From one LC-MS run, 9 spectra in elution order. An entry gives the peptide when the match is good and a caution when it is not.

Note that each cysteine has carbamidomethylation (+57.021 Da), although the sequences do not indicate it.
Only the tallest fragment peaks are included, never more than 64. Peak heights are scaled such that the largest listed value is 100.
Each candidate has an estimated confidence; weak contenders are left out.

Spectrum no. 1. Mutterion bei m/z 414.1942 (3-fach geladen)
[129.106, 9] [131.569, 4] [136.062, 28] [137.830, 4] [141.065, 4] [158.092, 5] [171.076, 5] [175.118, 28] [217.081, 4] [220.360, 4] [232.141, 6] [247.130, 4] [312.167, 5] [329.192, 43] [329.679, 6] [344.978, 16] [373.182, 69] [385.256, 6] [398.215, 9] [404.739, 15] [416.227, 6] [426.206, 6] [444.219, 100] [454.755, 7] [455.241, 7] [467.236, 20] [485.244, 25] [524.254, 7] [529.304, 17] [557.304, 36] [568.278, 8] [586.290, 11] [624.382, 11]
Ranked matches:
  RTDALTS(+79.97)SPGR (possible)
  RTDALTSS(+79.97)PGR (possible)
Positional isomers that this scan does not fully resolve.
Marked peaks for the leading candidate:
[129.106, 9](?) [131.569, 4](?) [136.062, 28](?) [137.830, 4](?) [141.065, 4](?) [158.092, 5](y1-NH3) [171.076, 5](?) [175.118, 28](y1) [217.081, 4](int. TD) [220.360, 4](?) [232.141, 6](y2) [247.130, 4](?) [312.167, 5](y3-NH3) [329.192, 43](y3) [329.679, 6](b6 2+) [344.978, 16](?) [373.182, 69](b3) [385.256, 6](?) [398.215, 9](y4-H2O) [404.739, 15](?) [416.227, 6](y4) [426.206, 6](b4-H2O) [444.219, 100](b4) [454.755, 7](?) [455.241, 7](?) [467.236, 20](?) [485.244, 25](y5-H3PO4) [524.254, 7](?) [529.304, 17](?) [557.304, 36](b5) [568.278, 8](?) [586.290, 11](y6-H3PO4) [624.382, 11](?)

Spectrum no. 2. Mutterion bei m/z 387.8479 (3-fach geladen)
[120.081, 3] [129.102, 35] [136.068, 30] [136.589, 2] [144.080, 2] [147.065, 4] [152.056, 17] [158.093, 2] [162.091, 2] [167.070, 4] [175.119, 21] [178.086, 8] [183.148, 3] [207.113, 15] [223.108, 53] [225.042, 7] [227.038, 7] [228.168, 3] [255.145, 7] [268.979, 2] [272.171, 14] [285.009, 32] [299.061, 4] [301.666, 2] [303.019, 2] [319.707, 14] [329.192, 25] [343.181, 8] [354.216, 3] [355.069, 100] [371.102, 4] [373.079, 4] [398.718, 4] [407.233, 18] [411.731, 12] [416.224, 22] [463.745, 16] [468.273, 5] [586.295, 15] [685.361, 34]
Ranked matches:
  SYKVS(+79.97)TSGPR (likely)
  SYKVST(+79.97)SGPR (unlikely)
Positional isomers that this scan does not fully resolve.
Marked peaks for the leading candidate:
[120.081, 3](?) [129.102, 35](?) [136.068, 30](?) [136.589, 2](y2 2+) [144.080, 2](?) [147.065, 4](?) [152.056, 17](?) [158.093, 2](y1-NH3) [162.091, 2](?) [167.070, 4](?) [175.119, 21](y1) [178.086, 8](?) [183.148, 3](?) [207.113, 15](?) [223.108, 53](a2) [225.042, 7](?) [227.038, 7](?) [228.168, 3](?) [255.145, 7](y2-NH3) [268.979, 2](?) [272.171, 14](y2) [285.009, 32](?) [299.061, 4](?) [301.666, 2](?) [303.019, 2](?) [319.707, 14](?) [329.192, 25](y3) [343.181, 8](y7-H3PO4 2+) [354.216, 3](?) [355.069, 100](?) [371.102, 4](?) [373.079, 4](?) [398.718, 4](?) [407.233, 18](y8-H3PO4 2+) [411.731, 12](?) [416.224, 22](y4) [463.745, 16](?) [468.273, 5](?) [586.295, 15](y6-H3PO4) [685.361, 34](y7-H3PO4)

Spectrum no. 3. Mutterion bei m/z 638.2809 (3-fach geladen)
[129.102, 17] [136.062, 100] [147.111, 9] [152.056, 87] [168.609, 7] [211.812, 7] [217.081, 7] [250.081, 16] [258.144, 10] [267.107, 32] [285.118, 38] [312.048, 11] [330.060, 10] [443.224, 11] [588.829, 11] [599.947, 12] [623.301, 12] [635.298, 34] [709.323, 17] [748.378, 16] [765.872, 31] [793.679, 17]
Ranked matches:
  SS(+79.97)QLGDTTTGHLSSGEQK (possible)
  S(+79.97)SQLGDTTTGHLSSGEQK (possible)
Positional isomers that this scan does not fully resolve.
Marked peaks for the leading candidate:
[129.102, 17](y1-H2O) [136.062, 100](?) [147.111, 9](y1) [152.056, 87](?) [168.609, 7](?) [211.812, 7](?) [217.081, 7](?) [250.081, 16](?) [258.144, 10](y2-NH3) [267.107, 32](?) [285.118, 38](b3-H3PO4) [312.048, 11](?) [330.060, 10](?) [443.224, 11](y8 2+) [588.829, 11](?) [599.947, 12](?) [623.301, 12](y12 2+) [635.298, 34](y6) [709.323, 17](y14 2+) [748.378, 16](y7) [765.872, 31](y15 2+) [793.679, 17](?)

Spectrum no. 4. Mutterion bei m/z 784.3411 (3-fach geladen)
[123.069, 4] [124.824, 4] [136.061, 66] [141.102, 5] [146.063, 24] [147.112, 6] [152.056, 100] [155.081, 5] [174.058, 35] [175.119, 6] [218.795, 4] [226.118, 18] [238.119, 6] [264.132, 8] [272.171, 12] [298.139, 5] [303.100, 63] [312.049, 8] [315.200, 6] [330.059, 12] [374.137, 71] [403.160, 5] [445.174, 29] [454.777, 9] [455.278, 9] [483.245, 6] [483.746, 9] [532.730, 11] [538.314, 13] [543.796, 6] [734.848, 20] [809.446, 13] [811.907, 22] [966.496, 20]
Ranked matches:
  (+42.01)-MEAAADGPAETQSPVEKDS(+79.97)PAK (possible)
  (+42.01)-MEAAADGPAETQS(+79.97)PVEKDSPAK (unlikely)
Positional isomers that this scan does not fully resolve.
Marked peaks for the leading candidate:
[123.069, 4](?) [124.824, 4](?) [136.061, 66](?) [141.102, 5](?) [146.063, 24](a1) [147.112, 6](y1) [152.056, 100](?) [155.081, 5](int. GP) [174.058, 35](b1) [175.119, 6](?) [218.795, 4](?) [226.118, 18](int. GPA) [238.119, 6](?) [264.132, 8](?) [272.171, 12](?) [298.139, 5](int. PAE) [303.100, 63](b2) [312.049, 8](?) [315.200, 6](y3) [330.059, 12](?) [374.137, 71](b3) [403.160, 5](?) [445.174, 29](b4) [454.777, 9](?) [455.278, 9](?) [483.245, 6](?) [483.746, 9](?) [532.730, 11](?) [538.314, 13](?) [543.796, 6](?) [734.848, 20](?) [809.446, 13](?) [811.907, 22](y16-H3PO4 2+) [966.496, 20](?)

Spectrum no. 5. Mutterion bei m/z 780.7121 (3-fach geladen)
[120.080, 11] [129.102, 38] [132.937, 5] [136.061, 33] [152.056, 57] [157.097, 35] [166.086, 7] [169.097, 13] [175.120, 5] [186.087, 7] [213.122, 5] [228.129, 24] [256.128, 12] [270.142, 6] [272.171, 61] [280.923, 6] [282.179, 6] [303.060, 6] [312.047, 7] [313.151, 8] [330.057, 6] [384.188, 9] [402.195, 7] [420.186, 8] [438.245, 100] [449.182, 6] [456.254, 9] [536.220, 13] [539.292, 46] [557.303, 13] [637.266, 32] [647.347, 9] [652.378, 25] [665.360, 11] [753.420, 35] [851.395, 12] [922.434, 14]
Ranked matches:
  GVASSPAISFGQQSTATLTPS(+79.97)PR (probable)
Marked peaks:
[120.080, 11](imm F) [129.102, 38](a2) [132.937, 5](?) [136.061, 33](?) [152.056, 57](?) [157.097, 35](b2) [166.086, 7](?) [169.097, 13](int. PA) [175.120, 5](y1) [186.087, 7](int. GQ) [213.122, 5](?) [228.129, 24](b3) [256.128, 12](int. SPA) [270.142, 6](?) [272.171, 61](y2) [280.923, 6](?) [282.179, 6](int. PAI) [303.060, 6](?) [312.047, 7](?) [313.151, 8](?) [330.057, 6](?) [384.188, 9](b5-H2O) [402.195, 7](b5) [420.186, 8](int. SFGQ) [438.245, 100](y4-H3PO4) [449.182, 6](?) [456.254, 9](?) [536.220, 13](y4) [539.292, 46](y5-H3PO4) [557.303, 13](?) [637.266, 32](y5) [647.347, 9](?) [652.378, 25](y6-H3PO4) [665.360, 11](b8-H2O) [753.420, 35](y7-H3PO4) [851.395, 12](y7) [922.434, 14](y8)

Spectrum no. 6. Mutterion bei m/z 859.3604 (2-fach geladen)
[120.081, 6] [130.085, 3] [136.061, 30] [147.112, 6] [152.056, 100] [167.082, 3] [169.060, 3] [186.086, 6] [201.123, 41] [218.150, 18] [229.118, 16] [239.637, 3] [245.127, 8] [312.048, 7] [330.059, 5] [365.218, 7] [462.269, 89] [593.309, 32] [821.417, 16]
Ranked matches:
  DLGQS(+79.97)NSDLDMPFAK (possible)
  DLGQSNS(+79.97)DLDMPFAK (possible)
Positional isomers that this scan does not fully resolve.
Marked peaks for the leading candidate:
[120.081, 6](imm F) [130.085, 3](y1-NH3) [136.061, 30](?) [147.112, 6](y1) [152.056, 100](?) [167.082, 3](?) [169.060, 3](?) [186.086, 6](int. GQ) [201.123, 41](a2) [218.150, 18](y2) [229.118, 16](b2) [239.637, 3](?) [245.127, 8](int. PF) [312.048, 7](?) [330.059, 5](?) [365.218, 7](y3) [462.269, 89](y4) [593.309, 32](y5) [821.417, 16](y7)

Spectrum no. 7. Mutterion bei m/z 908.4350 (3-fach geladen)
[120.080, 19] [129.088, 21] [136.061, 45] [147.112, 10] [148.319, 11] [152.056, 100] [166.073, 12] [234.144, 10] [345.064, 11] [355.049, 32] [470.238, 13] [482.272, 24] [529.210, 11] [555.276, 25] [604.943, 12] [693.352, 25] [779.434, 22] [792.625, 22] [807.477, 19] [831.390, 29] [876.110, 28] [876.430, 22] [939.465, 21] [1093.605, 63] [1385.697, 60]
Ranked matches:
  RPLDSPLCTSLGFAS(+79.97)PLHSLEMSK (possible)
  RPLDSPLCTS(+79.97)LGFASPLHSLEMSK (unlikely)
  RPLDSPLCT(+79.97)SLGFASPLHSLEMSK (unlikely)
Positional isomers that this scan does not fully resolve.
Marked peaks for the leading candidate:
[120.080, 19](imm F) [129.088, 21](?) [136.061, 45](?) [147.112, 10](y1) [148.319, 11](?) [152.056, 100](?) [166.073, 12](?) [234.144, 10](y2) [345.064, 11](?) [355.049, 32](?) [470.238, 13](b8 2+) [482.272, 24](b4) [529.210, 11](?) [555.276, 25](b10-H2O 2+) [604.943, 12](?) [693.352, 25](y13-H3PO4 2+) [779.434, 22](b7) [792.625, 22](?) [807.477, 19](?) [831.390, 29](y7) [876.110, 28](?) [876.430, 22](?) [939.465, 21](b8) [1093.605, 63](?) [1385.697, 60](y13-H3PO4)

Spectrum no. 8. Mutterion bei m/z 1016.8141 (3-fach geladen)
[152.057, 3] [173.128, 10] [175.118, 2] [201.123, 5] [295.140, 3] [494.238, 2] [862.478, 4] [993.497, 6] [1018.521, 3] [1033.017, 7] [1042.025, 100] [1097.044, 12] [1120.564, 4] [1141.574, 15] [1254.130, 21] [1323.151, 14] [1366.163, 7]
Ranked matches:
  SLSSS(+79.97)PQAQPPRPAELSDEEVAELFQR (possible)
  SLS(+79.97)SSPQAQPPRPAELSDEEVAELFQR (unlikely)
  SLSS(+79.97)SPQAQPPRPAELSDEEVAELFQR (unlikely)
Positional isomers that this scan does not fully resolve.
Marked peaks for the leading candidate:
[152.057, 3](?) [173.128, 10](a2) [175.118, 2](y1) [201.123, 5](b2) [295.140, 3](?) [494.238, 2](?) [862.478, 4](y7) [993.497, 6](y17 2+) [1018.521, 3](?) [1033.017, 7](y18-H2O 2+) [1042.025, 100](y18 2+) [1097.044, 12](y19-H2O 2+) [1120.564, 4](y9) [1141.574, 15](y20 2+) [1254.130, 21](y22 2+) [1323.151, 14](?) [1366.163, 7](?)

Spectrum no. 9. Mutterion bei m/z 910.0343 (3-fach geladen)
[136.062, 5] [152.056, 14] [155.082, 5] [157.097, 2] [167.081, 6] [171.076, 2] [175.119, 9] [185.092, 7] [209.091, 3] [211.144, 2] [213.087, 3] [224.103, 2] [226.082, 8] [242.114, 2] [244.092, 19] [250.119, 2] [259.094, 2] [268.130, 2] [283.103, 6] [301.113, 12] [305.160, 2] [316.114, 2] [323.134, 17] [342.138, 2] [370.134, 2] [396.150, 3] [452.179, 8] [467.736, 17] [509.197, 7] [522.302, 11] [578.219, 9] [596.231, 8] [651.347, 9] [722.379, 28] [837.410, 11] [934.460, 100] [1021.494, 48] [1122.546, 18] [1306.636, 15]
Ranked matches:
  (-17.03)-QPNEGSSS(+79.97)QEEEGPSTSPDAESLFR (possible)
  (-17.03)-QPNEGSS(+79.97)SQEEEGPSTSPDAESLFR (unlikely)
  (-17.03)-QPNEGS(+79.97)SSQEEEGPSTSPDAESLFR (unlikely)
  (-17.03)-QPNEGSSSQEEEGPS(+79.97)TSPDAESLFR (unlikely)
Positional isomers that this scan does not fully resolve.
Marked peaks for the leading candidate:
[136.062, 5](?) [152.056, 14](?) [155.082, 5](int. GP) [157.097, 2](int. PS-CO) [167.081, 6](int. PS-H2O) [171.076, 2](?) [175.119, 9](y1) [185.092, 7](int. PS) [209.091, 3](b2) [211.144, 2](?) [213.087, 3](int. PD) [224.103, 2](int. GPS-H2O) [226.082, 8](int. NE-H2O) [242.114, 2](int. GPS) [244.092, 19](int. NE) [250.119, 2](?) [259.094, 2](int. EE) [268.130, 2](?) [283.103, 6](int. NEG-H2O) [301.113, 12](int. NEG) [305.160, 2](y2-NH3) [316.114, 2](int. EEG) [323.134, 17](b3) [342.138, 2](?) [370.134, 2](?) [396.150, 3](?) [452.179, 8](b4) [467.736, 17](y8 2+) [509.197, 7](b5) [522.302, 11](y4) [578.219, 9](b6-H2O) [596.231, 8](b6) [651.347, 9](y5) [722.379, 28](y6) [837.410, 11](y7) [934.460, 100](y8) [1021.494, 48](y9) [1122.546, 18](y10) [1306.636, 15](y12)

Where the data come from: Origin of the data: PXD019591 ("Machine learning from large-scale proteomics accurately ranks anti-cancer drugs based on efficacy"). Sample origin: Homo sapiens. The sample: material: cancer cell line. Protein digestion was performed with trypsin. Acquired on Q Exactive Plus.